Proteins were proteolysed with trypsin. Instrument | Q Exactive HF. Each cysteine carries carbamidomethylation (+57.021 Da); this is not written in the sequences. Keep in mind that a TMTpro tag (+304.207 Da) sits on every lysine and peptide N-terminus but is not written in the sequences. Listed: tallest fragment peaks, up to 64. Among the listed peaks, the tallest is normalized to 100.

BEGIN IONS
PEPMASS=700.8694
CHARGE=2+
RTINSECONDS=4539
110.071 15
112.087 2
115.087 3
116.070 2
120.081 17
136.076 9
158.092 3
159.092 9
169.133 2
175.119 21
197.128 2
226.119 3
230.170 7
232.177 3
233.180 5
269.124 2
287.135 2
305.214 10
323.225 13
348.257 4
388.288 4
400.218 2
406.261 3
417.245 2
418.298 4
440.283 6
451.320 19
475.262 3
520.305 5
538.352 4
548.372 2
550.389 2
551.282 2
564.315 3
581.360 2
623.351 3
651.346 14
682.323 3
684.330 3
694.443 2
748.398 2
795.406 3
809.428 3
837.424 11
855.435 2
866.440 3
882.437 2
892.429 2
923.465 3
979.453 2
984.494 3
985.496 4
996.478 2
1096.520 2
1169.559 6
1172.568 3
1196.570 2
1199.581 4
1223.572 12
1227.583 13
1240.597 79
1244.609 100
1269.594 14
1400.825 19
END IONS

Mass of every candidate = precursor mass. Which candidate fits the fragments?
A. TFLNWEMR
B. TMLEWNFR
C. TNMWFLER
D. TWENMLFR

C fits best. The counts of b and y ions that match are 2 for A, 2 for B, 8 for C and 2 for D.

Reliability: 0.99
Peak annotations:
  112.087 imm R-NH3
  120.081 imm F
  158.092 y1-NH3
  159.092 imm W
  175.119 y1
  287.135 y2-NH3
  305.214 whole tag
  400.218 y3-NH3
  406.261 b1
  417.245 y3
  520.305 b2
  564.315 y4
  623.351 a3
  651.346 b3
  809.428 a4
  837.424 b4
  984.494 b5